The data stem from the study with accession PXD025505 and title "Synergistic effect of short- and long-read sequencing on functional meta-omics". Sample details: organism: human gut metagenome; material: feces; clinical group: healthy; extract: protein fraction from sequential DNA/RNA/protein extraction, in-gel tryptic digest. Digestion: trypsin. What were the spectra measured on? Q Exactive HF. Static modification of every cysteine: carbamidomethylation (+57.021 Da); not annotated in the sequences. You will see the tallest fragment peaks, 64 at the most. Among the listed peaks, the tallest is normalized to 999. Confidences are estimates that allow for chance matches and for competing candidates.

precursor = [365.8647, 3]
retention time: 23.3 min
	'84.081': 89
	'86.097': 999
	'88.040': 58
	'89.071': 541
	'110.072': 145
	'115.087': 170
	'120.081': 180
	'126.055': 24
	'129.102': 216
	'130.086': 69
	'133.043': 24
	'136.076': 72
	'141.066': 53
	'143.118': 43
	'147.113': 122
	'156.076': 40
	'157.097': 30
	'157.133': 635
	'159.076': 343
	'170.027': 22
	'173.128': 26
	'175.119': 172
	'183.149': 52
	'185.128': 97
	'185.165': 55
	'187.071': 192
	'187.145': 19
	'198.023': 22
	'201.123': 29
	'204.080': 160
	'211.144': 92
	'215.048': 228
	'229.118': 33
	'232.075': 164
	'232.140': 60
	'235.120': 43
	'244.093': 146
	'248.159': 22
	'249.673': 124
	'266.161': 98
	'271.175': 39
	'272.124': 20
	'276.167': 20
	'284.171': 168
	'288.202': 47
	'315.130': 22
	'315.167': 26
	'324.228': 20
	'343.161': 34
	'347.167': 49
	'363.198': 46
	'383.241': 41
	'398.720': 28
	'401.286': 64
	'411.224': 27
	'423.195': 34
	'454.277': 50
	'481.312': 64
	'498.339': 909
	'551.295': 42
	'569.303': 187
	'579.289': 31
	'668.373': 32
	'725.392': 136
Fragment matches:
147.113 y1 +K
284.171 y2 +H
383.241 y3 +V
454.277 y4 +A
569.303 y5 +D
668.373 y6 +V
725.392 y7 +G
363.198 y7^2
398.720 y8^2 +A
185.128 b2 +AI
129.102 y1-H2O
130.086 y1-NH3
266.161 y2-H2O
551.295 y5-H2O
157.133 a2
244.093 internal-DAG
272.124 internal-GVD
343.161 internal-DAGV
423.195 internal-DAVH
84.081 imm. K-NH3
86.097 imm. L/I
88.040 imm. D
110.072 imm. H
Call: AIDAGVDAVHK (prob. 0.99)
Modifications: none
Share of listed intensity explained: 45%
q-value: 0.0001
Order taken from the database: A1-I2